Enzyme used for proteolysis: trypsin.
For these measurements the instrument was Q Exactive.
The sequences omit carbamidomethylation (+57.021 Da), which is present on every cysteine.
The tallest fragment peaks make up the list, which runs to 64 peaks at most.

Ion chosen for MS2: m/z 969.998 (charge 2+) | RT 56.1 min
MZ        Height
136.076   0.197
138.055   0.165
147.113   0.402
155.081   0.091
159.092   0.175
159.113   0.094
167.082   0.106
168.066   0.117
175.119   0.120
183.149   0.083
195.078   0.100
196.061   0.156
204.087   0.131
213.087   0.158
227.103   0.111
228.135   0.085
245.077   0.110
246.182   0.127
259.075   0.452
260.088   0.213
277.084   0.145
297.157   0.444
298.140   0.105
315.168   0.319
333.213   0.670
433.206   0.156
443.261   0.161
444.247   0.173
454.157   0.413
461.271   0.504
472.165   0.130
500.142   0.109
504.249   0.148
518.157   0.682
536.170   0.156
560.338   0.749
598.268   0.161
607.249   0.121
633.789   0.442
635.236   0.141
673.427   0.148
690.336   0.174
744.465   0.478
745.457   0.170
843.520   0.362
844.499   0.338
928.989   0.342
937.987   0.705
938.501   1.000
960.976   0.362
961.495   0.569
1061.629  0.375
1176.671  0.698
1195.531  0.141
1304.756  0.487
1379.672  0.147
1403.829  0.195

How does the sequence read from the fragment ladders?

At charge 2+, a precursor m/z of 969.998 gives a neutral mass of 1937.981 Da.

y ladder, starting at 19.018 for water plus a proton, read from the C-terminus:
y1 147.113: +128.095 = K
y2 246.182: +99.069 = V
y3 333.213: +87.031 = S
y4 461.271: +128.058 = Q
y5 560.338: +99.067 = V
y6 673.427: +113.089 = L/I
y7 744.465: +71.038 = A
y8 843.520: +99.055 = V
y10 1061.629: +218.109 = a gap (could be A + F, in either order)
y11 1176.671: +115.042 = D
y12 1304.756: +128.085 = K
y13 1403.829: +99.073 = V
The whole peptide (MH+) lies 535.16 above the last y ion, matching a stretch of undetermined residues

b series from the N-terminal end, starting value H+ (1.007):
b2 277.084: +276.077 = a gap (could be E + M(+15.99), in either order)
b 536.170: +259.086 = a gap (could be C(+57.02) + V, or M + Q, in either order)
b 635.236: +99.066 = V
b 1195.531: +560.295 = a stretch of undetermined residues
b 1379.672: +184.141 = a gap (could be A + L/I, in either order)

Partial sequence: [gap 276.077][gap 259.086]VKD[gap 218.109]VALVQSVK. Any L could be I.

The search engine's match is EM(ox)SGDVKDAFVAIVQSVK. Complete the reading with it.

- EM(ox): calculated 276.078, observed 276.077
- SGD: calculated 259.080, observed 259.086
- AF: calculated 218.106, observed 218.109
The whole peptide comes to 1937.977 Da, against 1937.981 measured.

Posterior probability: 0.99
Peak labels: [(147.113, "y1 +K"), (246.182, "y2 +V"), (333.213, "y3 +S"), (461.271, "y4 +Q"), (560.338, "y5 +V"), (673.427, "y6 +I"), (744.465, "y7 +A"), (843.520, "y8 +V"), (1061.629, "y10 +AF"), (1176.671, "y11 +D"), (1304.756, "y12 +K"), (1403.829, "y13 +V"), (277.084, "b2 +EM(ox)"), (536.170, "b5 +SGD"), (635.236, "b6 +V"), (1195.531, "b11"), (598.268, "b11^2"), (633.789, "b12^2 +A"), (1379.672, "b13 +I"), (690.336, "b13^2"), (443.261, "y4-H2O"), (444.247, "y4-NH3"), (213.087, "b2-CH4SO"), (259.075, "b2-H2O"), (472.165, "b5-CH4SO"), (518.157, "b5-H2O"), (960.976, "precursor-H2O^2"), (961.495, "precursor-NH3^2"), (228.135, "internal VQ"), (260.088, "internal SGD"), (315.168, "internal KDA"), (433.206, "internal DAFV")]